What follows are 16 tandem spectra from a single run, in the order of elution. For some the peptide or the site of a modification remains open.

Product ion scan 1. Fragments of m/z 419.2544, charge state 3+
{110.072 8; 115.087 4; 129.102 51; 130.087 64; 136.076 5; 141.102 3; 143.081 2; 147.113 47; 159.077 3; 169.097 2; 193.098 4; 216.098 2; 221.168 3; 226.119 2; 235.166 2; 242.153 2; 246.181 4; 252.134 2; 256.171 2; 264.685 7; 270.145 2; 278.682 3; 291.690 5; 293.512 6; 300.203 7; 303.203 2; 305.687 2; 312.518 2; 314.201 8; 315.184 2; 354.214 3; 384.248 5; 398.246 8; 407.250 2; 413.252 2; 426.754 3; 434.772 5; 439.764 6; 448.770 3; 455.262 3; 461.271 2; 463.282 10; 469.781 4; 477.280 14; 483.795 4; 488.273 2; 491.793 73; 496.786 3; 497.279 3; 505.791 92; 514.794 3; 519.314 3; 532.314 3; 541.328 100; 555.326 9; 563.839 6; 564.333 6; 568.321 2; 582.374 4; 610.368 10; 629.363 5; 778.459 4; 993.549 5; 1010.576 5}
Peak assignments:
- y_1, 147.113
- y_2, 246.181
- y_3, 303.203
- y_5, 461.271
- y_6, 532.314
- y_7, 629.363
- y_7^2+, 315.184
- b_2, 143.081
- b_4^2+, 235.166
- b_5^2+, 278.682
- b_6^2+, 314.201
- b_8^2+, 398.246
- b_9^2+, 448.770
- b_10^2+, 477.280
- b_11, 1010.576
- b_11^2+, 505.791
- b_12^2+, 555.326
- y_1-18, 129.102
- y_1-17, 130.087
- b_6-17, 610.368
- b_6-17^2+, 305.687
- b_7-17^2+, 354.214
- b_8-17, 778.459
- b_9-18^2+, 439.764
- b_11-17, 993.549
- b_11-18^2+, 496.786
- b_11-17^2+, 497.279
- a_2, 115.087
- parent-18^3+, 413.252
- AP-28 internal, 141.102
- SA internal, 159.077
- AP internal, 169.097
- TGG internal, 216.098
- PAT-18 internal, 252.134
- PAT internal, 270.145
Suggested sequence: AARK(me3)SAPATGGVK 85%
Order not fixed by the main ion series: R3-K4

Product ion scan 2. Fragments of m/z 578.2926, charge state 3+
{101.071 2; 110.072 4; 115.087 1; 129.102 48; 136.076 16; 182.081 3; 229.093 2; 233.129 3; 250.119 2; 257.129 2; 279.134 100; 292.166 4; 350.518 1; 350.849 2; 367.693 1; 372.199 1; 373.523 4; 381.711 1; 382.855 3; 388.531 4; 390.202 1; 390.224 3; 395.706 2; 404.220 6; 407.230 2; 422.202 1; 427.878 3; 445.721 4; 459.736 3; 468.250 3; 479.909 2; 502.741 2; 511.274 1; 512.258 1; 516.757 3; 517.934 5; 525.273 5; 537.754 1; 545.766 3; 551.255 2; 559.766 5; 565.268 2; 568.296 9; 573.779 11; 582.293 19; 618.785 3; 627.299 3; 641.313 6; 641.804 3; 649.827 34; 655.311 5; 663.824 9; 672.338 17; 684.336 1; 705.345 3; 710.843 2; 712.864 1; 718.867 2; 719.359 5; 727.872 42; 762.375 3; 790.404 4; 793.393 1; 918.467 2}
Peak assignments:
- y_1, 182.081
- y_2, 279.134
- y_3, 407.230
- y_5, 684.336
- b_3, 372.199
- b_7^2+, 404.220
- b_8^2+, 468.250
- b_9^2+, 525.273
- b_10^2+, 582.293
- b_11^2+, 663.824
- b_12^2+, 727.872
- y_3-17, 390.202
- b_7-17, 790.404
- b_7-17^2+, 395.706
- b_8-17, 918.467
- b_8-17^2+, 459.736
- b_9-17^2+, 516.757
- b_10-17^2+, 573.779
- b_11-17^2+, 655.311
- b_12-18^2+, 718.867
- b_12-17^2+, 719.359
- NN internal, 229.093
- YK internal, 292.166
- immonium Q, 101.071
- immonium H, 110.072
- immonium Y, 136.076
Suggested sequence: SQRR(me2)GGHQNNYKPY 60%; else SQR(me2)RGGHQNNYKPY 5%

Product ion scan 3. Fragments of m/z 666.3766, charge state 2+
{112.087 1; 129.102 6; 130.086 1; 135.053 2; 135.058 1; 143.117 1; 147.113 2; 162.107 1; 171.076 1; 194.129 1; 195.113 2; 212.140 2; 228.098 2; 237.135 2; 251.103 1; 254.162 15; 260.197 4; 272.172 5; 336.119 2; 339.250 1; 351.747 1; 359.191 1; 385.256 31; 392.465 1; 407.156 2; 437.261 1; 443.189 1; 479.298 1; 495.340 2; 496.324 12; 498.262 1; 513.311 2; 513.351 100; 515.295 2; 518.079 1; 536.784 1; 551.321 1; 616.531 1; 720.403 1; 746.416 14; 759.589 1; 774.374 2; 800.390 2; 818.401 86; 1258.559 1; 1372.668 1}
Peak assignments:
- y_1, 147.113
- y_2, 260.197
- y_4, 513.351
- b_4, 359.191
- b_5, 515.295
- b_8, 818.401
- y_1-18, 129.102
- y_1-17, 130.086
- y_4-18, 495.340
- y_4-17, 496.324
- b_2-18, 171.076
- b_3-18, 228.098
- b_5-17, 498.262
- b_8-18, 800.390
- PR internal, 254.162
- immonium R-17, 112.087
Suggested sequence: STGLRTSDPRLK as its M+1 isotope 90%
From protein: Glutaminase kidney isoform, mitochondrial (Gls, D3Z7P3)
Order not fixed by the main ion series: S1-L4, T6-D8, P9-R10

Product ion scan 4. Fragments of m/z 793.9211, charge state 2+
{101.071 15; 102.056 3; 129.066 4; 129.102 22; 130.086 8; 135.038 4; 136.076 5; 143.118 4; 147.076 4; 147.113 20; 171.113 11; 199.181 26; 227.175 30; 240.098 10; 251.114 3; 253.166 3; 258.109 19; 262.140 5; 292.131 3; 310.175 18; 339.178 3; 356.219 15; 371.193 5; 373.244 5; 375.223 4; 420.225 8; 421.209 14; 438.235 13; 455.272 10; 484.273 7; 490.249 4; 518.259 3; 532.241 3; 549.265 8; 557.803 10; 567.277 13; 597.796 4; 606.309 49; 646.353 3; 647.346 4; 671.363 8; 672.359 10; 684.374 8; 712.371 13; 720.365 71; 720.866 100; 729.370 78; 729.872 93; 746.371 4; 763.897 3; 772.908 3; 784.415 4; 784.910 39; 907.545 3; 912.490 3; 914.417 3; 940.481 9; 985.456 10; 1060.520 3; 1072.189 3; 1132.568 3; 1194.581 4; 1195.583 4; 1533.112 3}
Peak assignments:
- y_1, 147.113
- y_2, 262.140
- y_3, 375.223
- y_4, 490.249
- y_5, 646.353
- y_9, 1060.520
- b_2, 171.113
- b_4, 455.272
- b_7, 712.371
- b_9, 940.481
- b_11^2+, 606.309
- b_13^2+, 720.365
- y_1-18, 129.102
- y_1-17, 130.086
- b_11-17, 1194.581
- b_11-17^2+, 597.796
- a_2, 143.118
- a_7, 684.374
- a_9, 912.490
- parent-18^2+, 784.415
- parent-17^2+, 784.910
- AGE-18 internal, 240.098
- AGE internal, 258.109
- immonium Q, 101.071
- immonium E, 102.056
- b_13^2+ iso1, 720.866
- b_11-17 iso1, 1195.583
Suggested sequence: VAQRAGEVERDLDK as its M+1 isotope 99%
From protein: Plectin (Plec, Q9QXS1)
Order not fixed by the main ion series: V1-A2, Q3-R4, G6-E7, V8-E9

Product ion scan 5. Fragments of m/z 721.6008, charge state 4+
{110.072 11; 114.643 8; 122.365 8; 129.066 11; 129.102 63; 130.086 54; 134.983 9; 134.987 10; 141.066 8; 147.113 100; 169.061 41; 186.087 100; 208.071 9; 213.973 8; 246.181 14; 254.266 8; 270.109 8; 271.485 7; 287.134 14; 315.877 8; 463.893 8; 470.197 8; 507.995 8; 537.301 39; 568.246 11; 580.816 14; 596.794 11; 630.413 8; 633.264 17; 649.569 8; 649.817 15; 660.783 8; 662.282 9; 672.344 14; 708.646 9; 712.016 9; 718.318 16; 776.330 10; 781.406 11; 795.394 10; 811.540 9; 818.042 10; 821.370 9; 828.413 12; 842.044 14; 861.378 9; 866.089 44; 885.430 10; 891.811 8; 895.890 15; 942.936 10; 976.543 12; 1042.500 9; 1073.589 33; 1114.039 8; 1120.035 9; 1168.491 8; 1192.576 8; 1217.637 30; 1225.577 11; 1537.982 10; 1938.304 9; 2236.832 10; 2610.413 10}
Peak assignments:
- y_1, 147.113
- y_2, 246.181
- y_9, 976.543
- y_10, 1073.589
- y_10^2+, 537.301
- y_11^2+, 580.816
- y_12, 1217.637
- y_16^2+, 781.406
- y_23^2+, 1192.576
- y_23^3+, 795.394
- y_25^4+, 649.569
- b_2, 186.087
- b_3, 287.134
- b_12^2+, 660.783
- b_15^2+, 776.330
- b_17^2+, 861.378
- y_1-18, 129.102
- y_1-17, 130.086
- b_2-17, 169.061
- b_3-17, 270.109
- b_18-18^2+, 895.890
- immonium H, 110.072
- y_25^4+ iso1, 649.817
Suggested sequence: GQTPNHNQRDGDSGSLGSPSASRESLVK as its M+2 isotope 90%
From protein: Sphingomyelin phosphodiesterase 3 (Smpd3, Q9JJY3)
Order not fixed by the main ion series: G1-Q2, P4-N5, H6-D12, S13-S15, S20-L26

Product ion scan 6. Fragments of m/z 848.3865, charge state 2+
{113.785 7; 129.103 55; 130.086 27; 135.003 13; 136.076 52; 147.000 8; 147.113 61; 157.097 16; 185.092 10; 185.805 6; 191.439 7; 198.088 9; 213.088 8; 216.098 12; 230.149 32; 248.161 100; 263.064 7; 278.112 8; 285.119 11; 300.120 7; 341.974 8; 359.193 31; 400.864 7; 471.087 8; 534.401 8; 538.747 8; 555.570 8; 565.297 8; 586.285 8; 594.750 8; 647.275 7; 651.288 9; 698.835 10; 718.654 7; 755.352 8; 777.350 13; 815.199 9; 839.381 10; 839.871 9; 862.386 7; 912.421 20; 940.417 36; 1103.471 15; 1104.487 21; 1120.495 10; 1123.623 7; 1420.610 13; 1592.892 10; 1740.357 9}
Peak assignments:
- y_1, 147.113
- y_2, 248.161
- y_6, 755.352
- b_2, 185.092
- b_3, 300.120
- b_7, 777.350
- b_8, 940.417
- b_9, 1103.471
- y_1-18, 129.103
- y_1-17, 130.086
- y_2-18, 230.149
- y_3-18, 359.193
- a_2, 157.097
- a_8, 912.421
- parent-17^2+, 839.381
- NT-18 internal, 198.088
- PD internal, 213.088
- NT internal, 216.098
- YN internal, 278.112
- immonium Y, 136.076
Suggested sequence: SPDGRTYYYNTETK as its M+1 isotope 99%
From protein: Pre-mRNA-processing factor 40 homolog A (Prpf40a, Q9R1C7)
Order not fixed by the main ion series: S1-P2, G4-Y7, N10-E12

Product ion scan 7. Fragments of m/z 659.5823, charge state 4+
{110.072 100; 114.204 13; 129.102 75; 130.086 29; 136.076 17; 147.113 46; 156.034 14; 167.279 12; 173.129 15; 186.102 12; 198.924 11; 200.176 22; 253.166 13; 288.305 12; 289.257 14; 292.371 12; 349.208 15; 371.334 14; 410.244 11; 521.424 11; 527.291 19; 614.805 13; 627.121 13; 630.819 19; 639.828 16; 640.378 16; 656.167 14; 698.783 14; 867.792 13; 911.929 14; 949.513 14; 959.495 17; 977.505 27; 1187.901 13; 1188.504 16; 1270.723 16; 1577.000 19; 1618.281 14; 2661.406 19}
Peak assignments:
- y_1, 147.113
- y_3, 349.208
- y_12^2+, 639.828
- b_4, 527.291
- b_5, 640.378
- b_8, 977.505
- b_10^2+, 614.805
- y_1-18, 129.102
- y_1-17, 130.086
- y_12-18^2+, 630.819
- b_2-17, 253.166
- b_8-18, 959.495
- a_8, 949.513
- immonium H, 110.072
- immonium Y, 136.076
Suggested sequence: LRQEIYSSHNQPSC(cam)GGRTTITTK as its M+1 isotope 90%
From protein: Protein POF1B (Pof1b, Q8K4L4)
Order not fixed by the main ion series: L1-E4, Y6-S8, H9-N10, P12-I20

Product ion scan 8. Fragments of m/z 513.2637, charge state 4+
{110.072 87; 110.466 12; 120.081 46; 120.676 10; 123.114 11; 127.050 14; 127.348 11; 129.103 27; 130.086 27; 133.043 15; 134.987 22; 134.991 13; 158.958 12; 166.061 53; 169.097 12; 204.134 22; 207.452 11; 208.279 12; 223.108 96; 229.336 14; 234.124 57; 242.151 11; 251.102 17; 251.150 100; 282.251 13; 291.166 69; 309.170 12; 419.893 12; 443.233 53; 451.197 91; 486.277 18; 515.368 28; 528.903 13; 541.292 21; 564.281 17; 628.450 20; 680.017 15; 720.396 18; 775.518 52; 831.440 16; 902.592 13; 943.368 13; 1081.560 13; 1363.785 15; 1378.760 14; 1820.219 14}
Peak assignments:
- y_2, 204.134
- y_3, 291.166
- y_4, 451.197
- y_5, 564.281
- b_2, 251.150
- b_7^2+, 443.233
- y_1-18, 129.103
- y_1-17, 130.086
- b_9-18^2+, 541.292
- immonium H, 110.072
- immonium C(cam), 133.043
Suggested sequence: LHEYSRVITVDGNIC(cam)SGK as its M+2 isotope 90%
From protein: NADH dehydrogenase [ubiquinone] 1 alpha subcomplex subunit 10, mitochondrial (Ndufa10, Q99LC3)
Order not fixed by the main ion series: L1-H2, E3-V7, I8-N13, G17-K18

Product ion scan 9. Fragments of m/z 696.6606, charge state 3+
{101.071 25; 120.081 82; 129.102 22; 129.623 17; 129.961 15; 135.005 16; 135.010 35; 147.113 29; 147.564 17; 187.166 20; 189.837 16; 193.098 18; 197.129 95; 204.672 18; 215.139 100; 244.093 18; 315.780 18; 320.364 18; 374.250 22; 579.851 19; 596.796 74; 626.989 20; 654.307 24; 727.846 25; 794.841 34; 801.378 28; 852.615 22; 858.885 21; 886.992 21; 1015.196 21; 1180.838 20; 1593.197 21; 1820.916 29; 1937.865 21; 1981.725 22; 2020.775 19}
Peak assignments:
- y_1, 147.113
- y_3, 374.250
- y_10^2+, 596.796
- y_11^2+, 654.307
- y_12^2+, 727.846
- y_13^2+, 801.378
- y_14^2+, 858.885
- y_1-18, 129.102
- a_2, 215.139
- immonium Q, 101.071
- immonium F, 120.081
Suggested sequence: EIQDFFDC(cam)SSRAQEARK as its M+1 isotope 90%
Order not fixed by the main ion series: E1-Q3, C8-E14, A15-R16

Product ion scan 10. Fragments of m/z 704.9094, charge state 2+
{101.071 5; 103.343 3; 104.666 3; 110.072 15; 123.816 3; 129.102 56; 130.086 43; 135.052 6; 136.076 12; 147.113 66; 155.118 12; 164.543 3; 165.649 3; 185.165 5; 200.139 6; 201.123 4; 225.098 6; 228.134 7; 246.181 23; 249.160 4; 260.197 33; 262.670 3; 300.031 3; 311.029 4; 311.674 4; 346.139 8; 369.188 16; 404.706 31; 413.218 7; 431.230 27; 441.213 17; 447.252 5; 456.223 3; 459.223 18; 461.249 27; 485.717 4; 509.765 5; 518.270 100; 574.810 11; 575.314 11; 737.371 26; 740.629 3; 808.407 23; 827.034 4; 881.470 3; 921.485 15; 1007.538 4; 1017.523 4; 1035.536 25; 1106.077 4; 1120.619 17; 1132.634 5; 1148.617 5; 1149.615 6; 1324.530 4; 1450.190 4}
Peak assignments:
- y_1, 147.113
- y_2, 260.197
- b_2, 225.098
- b_6, 737.371
- b_6^2+, 369.188
- b_7, 808.407
- b_7^2+, 404.706
- b_8, 921.485
- b_8^2+, 461.249
- b_9, 1035.536
- b_9^2+, 518.270
- b_10, 1148.617
- b_10^2+, 574.810
- y_1-18, 129.102
- y_1-17, 130.086
- b_9-18, 1017.523
- a_9, 1007.538
- a_10, 1120.619
- IN-28 internal, 200.139
- IN internal, 228.134
- immonium Q, 101.071
- immonium H, 110.072
- b_10^2+ iso1, 575.314
- b_10 iso1, 1149.615
Suggested sequence: HSRLQDAINILK as its M+1 isotope 99%
From protein: Leucine-rich PPR motif-containing protein, mitochondrial (Lrpprc, Q6PB66)
Order not fixed by the main ion series: H1-S2, R3-D6

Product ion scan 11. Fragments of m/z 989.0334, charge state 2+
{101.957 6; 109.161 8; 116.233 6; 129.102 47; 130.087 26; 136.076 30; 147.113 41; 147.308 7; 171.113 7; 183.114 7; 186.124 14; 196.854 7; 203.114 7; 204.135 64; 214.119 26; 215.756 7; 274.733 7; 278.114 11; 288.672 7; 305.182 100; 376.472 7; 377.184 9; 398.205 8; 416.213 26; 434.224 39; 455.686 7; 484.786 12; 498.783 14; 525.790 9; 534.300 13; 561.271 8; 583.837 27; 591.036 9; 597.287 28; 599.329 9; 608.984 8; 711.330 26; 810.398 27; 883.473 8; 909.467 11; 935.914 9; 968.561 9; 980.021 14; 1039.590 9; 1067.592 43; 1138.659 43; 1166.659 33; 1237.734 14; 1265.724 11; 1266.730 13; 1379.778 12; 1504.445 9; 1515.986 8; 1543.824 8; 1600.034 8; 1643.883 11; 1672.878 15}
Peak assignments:
- y_1, 147.113
- y_2, 204.135
- y_3, 305.182
- y_4, 434.224
- y_5, 597.287
- y_6, 711.330
- y_7, 810.398
- y_8, 909.467
- b_6, 599.329
- b_9, 883.473
- b_10^2+, 498.783
- b_11, 1067.592
- b_11^2+, 534.300
- b_12, 1166.659
- b_12^2+, 583.837
- b_13, 1265.724
- b_14, 1379.778
- y_1-18, 129.102
- y_1-17, 130.087
- y_2-18, 186.124
- y_4-18, 416.213
- b_11-17^2+, 525.790
- a_13, 1237.734
- parent-17^2+, 980.021
- VA internal, 171.113
- NV internal, 214.119
- NY internal, 278.114
- VNY internal, 377.184
- immonium Y, 136.076
- b_13 iso1, 1266.730
Suggested sequence: TGNVARGINIAVVNYETGK as its M+1 isotope 99%
From protein: Protein FAM3B (Fam3b, Q9D309)
Order not fixed by the main ion series: T1-R6, G7-N9

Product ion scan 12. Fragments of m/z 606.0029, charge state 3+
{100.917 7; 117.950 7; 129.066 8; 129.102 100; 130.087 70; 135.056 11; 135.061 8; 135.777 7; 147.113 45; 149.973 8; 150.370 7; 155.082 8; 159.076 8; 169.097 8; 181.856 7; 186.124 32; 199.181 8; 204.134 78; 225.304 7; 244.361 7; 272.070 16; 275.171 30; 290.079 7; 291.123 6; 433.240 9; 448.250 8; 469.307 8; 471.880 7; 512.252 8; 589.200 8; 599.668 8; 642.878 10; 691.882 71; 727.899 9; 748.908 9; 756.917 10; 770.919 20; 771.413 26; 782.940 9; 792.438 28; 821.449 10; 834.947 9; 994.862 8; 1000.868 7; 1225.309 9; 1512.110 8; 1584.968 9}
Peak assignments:
- y_1, 147.113
- y_2, 204.134
- y_3, 275.171
- y_5, 433.240
- b_2, 290.079
- b_11^2+, 691.882
- b_13^2+, 770.919
- b_15^2+, 834.947
- y_1-18, 129.102
- y_1-17, 130.087
- y_2-18, 186.124
- b_2-18, 272.070
- b_7-18^2+, 448.250
- parent-18^3+, 599.668
- AG internal, 129.066
- AS internal, 159.076
Suggested sequence: EC(cam)VRVLRILQDASAGK as its M+1 isotope 90%
From protein: Platelet-activating factor acetylhydrolase 2, cytoplasmic (Pafah2, Q8VDG7)
Order not fixed by the main ion series: E1-C2, V3-D11, A12-S13

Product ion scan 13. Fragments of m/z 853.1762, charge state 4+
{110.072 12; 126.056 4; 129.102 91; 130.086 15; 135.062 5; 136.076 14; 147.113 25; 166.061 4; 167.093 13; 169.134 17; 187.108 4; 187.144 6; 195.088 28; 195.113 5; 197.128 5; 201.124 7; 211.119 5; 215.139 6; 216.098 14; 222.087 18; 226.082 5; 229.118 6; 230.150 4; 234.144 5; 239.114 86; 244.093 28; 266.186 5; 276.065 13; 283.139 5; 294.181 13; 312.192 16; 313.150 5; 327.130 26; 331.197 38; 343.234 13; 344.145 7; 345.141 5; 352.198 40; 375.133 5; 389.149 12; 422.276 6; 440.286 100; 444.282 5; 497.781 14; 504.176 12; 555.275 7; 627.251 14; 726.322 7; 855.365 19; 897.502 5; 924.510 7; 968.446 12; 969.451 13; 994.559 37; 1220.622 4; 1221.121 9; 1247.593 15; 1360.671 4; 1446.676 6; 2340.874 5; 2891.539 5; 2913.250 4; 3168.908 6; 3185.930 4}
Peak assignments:
- y_1, 147.113
- y_3, 343.234
- y_4, 440.286
- y_9, 897.502
- y_10, 994.559
- y_10^2+, 497.781
- y_23^2+, 1220.622
- b_2, 239.114
- b_3, 352.198
- b_5, 627.251
- b_6, 726.322
- b_7, 855.365
- b_8, 968.446
- y_1-18, 129.102
- y_1-17, 130.086
- y_4-18, 422.276
- a_2, 211.119
- PV-28 internal, 169.134
- TL-28 internal, 187.144
- PP internal, 195.113
- PV internal, 197.128
- VE-28 internal, 201.124
- TL internal, 215.139
- GGT internal, 216.098
- VE internal, 229.118
- TK internal, 230.150
- C(cam)D internal, 276.065
- PGQ internal, 283.139
- PPV internal, 294.181
- PGGT internal, 313.150
- DVE internal, 344.145
- C(cam)DV internal, 375.133
- LC(cam)D internal, 389.149
- C(cam)DVE internal, 504.176
- PGGTLE internal, 555.275
- immonium H, 110.072
- immonium Y, 136.076
- b_8 iso1, 969.451
- y_23^2+ iso1, 1221.121
Suggested sequence: THLC(cam)DVEIPGQGPMRESNYTKPGGTLEPPVK as its M+2 isotope 90%
From protein: Deaminated glutathione amidase (Nit1, Q8VDK1)
Order not fixed by the main ion series: T1-H2, C4-D5, P9-K21, G23-E27, P29-V30

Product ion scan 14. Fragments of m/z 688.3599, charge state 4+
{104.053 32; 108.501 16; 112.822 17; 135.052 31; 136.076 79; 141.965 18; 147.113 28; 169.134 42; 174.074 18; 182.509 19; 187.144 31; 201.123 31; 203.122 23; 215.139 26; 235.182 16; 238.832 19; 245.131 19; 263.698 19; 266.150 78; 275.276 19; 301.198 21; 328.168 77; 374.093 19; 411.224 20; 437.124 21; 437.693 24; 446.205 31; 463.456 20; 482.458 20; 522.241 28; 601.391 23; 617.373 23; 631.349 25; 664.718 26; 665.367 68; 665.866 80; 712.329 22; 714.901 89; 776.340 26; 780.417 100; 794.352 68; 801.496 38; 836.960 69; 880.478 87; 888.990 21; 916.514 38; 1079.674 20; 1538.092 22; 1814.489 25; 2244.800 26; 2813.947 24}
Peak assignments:
- y_1, 147.113
- y_5, 601.391
- y_5^2+, 301.198
- y_12^2+, 665.367
- y_13^2+, 714.901
- y_14^2+, 780.417
- y_15^2+, 836.960
- y_16^2+, 880.478
- b_5, 522.241
- b_8, 794.352
- b_9^2+, 446.205
- y_2-17, 201.123
- b_8-18, 776.340
- b_9-17^2+, 437.693
- IM internal, 245.131
- immonium M, 104.053
- y_12^2+ iso1, 665.866
Suggested sequence: NGNHVANSPVSIMVVQSEIGDARRAK as its M+1 isotope 90%
From protein: Filamin-B (Flnb, Q80X90)
Order not fixed by the main ion series: N1-V5, A6-S8, V15-D21, A22-A25

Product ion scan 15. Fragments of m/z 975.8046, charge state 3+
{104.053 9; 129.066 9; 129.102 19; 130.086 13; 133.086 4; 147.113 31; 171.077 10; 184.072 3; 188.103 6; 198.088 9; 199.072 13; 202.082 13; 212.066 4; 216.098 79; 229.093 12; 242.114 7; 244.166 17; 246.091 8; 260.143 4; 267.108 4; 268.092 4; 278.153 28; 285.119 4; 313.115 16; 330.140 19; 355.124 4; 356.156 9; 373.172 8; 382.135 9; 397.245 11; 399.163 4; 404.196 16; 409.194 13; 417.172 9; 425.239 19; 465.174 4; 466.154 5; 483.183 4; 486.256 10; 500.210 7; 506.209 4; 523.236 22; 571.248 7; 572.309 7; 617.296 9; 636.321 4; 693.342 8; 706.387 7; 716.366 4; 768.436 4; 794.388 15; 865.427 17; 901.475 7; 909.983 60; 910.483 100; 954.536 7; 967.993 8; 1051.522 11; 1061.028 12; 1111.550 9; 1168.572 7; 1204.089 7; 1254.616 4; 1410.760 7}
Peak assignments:
- y_1, 147.113
- y_2, 278.153
- y_3, 409.194
- y_4, 523.236
- y_5, 636.321
- y_6, 693.342
- y_7, 794.388
- y_8, 865.427
- y_10, 1051.522
- y_17^2+, 910.483
- y_18^2+, 967.993
- y_20^2+, 1061.028
- y_21^2+, 1111.550
- y_22^2+, 1168.572
- y_23^2+, 1204.089
- y_24^2+, 1254.616
- b_2, 216.098
- b_3, 330.140
- b_4, 417.172
- y_1-18, 129.102
- y_1-17, 130.086
- y_2-18, 260.143
- y_4-17, 506.209
- y_17-18^2+, 901.475
- b_2-18, 198.088
- b_2-17, 199.072
- b_3-17, 313.115
- b_4-18, 399.163
- b_5-18, 500.210
- b_6-18, 571.248
- a_2, 188.103
- NS-18 internal, 184.072
- NS internal, 202.082
- NN internal, 229.093
- NM internal, 246.091
- immonium M, 104.053
Suggested sequence: TNNSTANTGEDPSLQ(deam)RSVSVATGLNMMK as its M+1 isotope 85%
From protein: BAR/IMD domain-containing adapter protein 2-like 1 (Baiap2l1, Q9DBJ3)
Order not fixed by the main ion series: T1-N2, G9-E10, P12-V18, S19-V20

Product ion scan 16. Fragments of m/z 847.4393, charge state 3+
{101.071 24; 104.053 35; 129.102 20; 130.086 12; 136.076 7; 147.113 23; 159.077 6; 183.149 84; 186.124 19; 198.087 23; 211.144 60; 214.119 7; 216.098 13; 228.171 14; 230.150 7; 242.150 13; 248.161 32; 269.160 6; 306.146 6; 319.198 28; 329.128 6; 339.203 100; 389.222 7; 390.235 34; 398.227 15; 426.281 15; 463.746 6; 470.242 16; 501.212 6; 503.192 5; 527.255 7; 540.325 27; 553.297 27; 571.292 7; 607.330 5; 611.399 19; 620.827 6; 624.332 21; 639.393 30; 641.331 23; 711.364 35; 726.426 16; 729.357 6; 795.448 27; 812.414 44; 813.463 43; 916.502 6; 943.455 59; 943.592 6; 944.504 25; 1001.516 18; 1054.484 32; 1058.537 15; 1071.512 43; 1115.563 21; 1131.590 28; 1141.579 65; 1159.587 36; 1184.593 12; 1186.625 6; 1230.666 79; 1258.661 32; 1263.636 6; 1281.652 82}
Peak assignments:
- y_1, 147.113
- y_2, 248.161
- y_3, 319.198
- y_4, 390.235
- y_5, 553.297
- y_6, 624.332
- y_7, 711.364
- y_8, 812.414
- y_9, 943.455
- y_10, 1071.512
- y_11, 1184.593
- y_12, 1281.652
- y_12^2+, 641.331
- b_4, 426.281
- b_5, 540.325
- b_6, 639.393
- b_7, 726.426
- b_8, 813.463
- b_9, 944.504
- b_10, 1001.516
- b_11, 1058.537
- b_12, 1159.587
- b_13, 1258.661
- y_1-18, 129.102
- y_1-17, 130.086
- y_2-18, 230.150
- y_10-17, 1054.484
- y_10-18^2+, 527.255
- y_12-18, 1263.636
- b_8-18, 795.448
- b_8-18^2+, 398.227
- b_9-18^2+, 463.746
- b_12-18, 1141.579
- b_12-18^2+, 571.292
- b_13-18^2+, 620.827
- a_6, 611.399
- a_9, 916.502
- a_12, 1131.590
- a_13, 1230.666
- GT internal, 159.077
- PL-28 internal, 183.149
- VN-28 internal, 186.124
- GGT-18 internal, 198.087
- PL internal, 211.144
- VN internal, 214.119
- GGT internal, 216.098
- LQ internal, 242.150
- AYA internal, 306.146
- PLQ internal, 339.203
- PLQM internal, 470.242
- immonium Q, 101.071
- immonium M, 104.053
- immonium Y, 136.076
Suggested sequence: GRLVNVSSMGGTVPLQMTSAYAATK as its M+1 isotope 99%
From protein: Estradiol 17-beta-dehydrogenase 2 (Hsd17b2, P51658)
Order not fixed by the main ion series: G1-V4

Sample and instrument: Taxon: Mus musculus. Epithelial cells were lysed in boiling SDS buffer, digested with LysC by FASP and fractionated by SAX into pH fractions. Mucus samples were prepared by FASP with guanidinium chloride. Analysis was by nanoLC-MS/MS on a Q Exactive. Experimental condition: fraction: SAX fraction pH 11. Which fragmentation method? HCD.